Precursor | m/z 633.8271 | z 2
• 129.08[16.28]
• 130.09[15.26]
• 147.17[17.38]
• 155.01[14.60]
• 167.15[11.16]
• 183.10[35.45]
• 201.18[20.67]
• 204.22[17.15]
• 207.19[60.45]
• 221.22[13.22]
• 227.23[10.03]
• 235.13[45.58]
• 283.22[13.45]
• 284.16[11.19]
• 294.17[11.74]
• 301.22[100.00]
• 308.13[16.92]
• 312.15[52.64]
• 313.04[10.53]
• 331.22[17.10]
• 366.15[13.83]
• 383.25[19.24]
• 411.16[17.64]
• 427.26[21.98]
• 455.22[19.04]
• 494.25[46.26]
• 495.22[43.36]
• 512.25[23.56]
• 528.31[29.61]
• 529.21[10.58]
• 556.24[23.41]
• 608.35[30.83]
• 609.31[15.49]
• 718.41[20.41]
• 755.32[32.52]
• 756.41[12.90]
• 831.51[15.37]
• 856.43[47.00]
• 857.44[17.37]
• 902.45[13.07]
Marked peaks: 147.17 y1 | 204.22 y2 | 301.22 y3 | 608.35 y6 | 755.32 y7 | 856.43 y8 | 183.10 b2 | 312.15 b3 | 411.16 b4 | 512.25 b5 | 129.08 y1-H2O | 283.22 y3-H2O | 294.17 b3-H2O | 494.25 b5-H2O | 155.01 a2 | 383.25 a4 | 609.31 y6 M+1 | 756.41 y7 M+1 | 857.44 y8 M+1
Candidate sequences:
- (-nh3)-QAEVTFLGHPGK, probability 0.99
Mods: ammonia loss on the N-terminus
Chemical formula: C58H87N15O17
Calculated monoisotopic mass: 1265.6404 Da
Error: -0.6 ppm
Intensity explained: 55%
Cleavages seen: 8 of 11
Protein match: Nidogen-1 (Nid1, P10493)
Residues: 517-528
Species: Mus musculus
Neutral mass: 1265.640 Da
Stretches of unproven order: Q1-A2, L7-H9

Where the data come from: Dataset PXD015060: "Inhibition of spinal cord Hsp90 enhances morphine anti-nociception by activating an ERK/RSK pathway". Material from Mus musculus was analysed. Recorded for this sample: material: spinal cord lysate; extract: SDS-PAGE gel slice, in-gel trypsin digest. Note that the instrument was Orbitrap Fusion Lumos. MS2 resolution: low (0.5 m/z tolerance).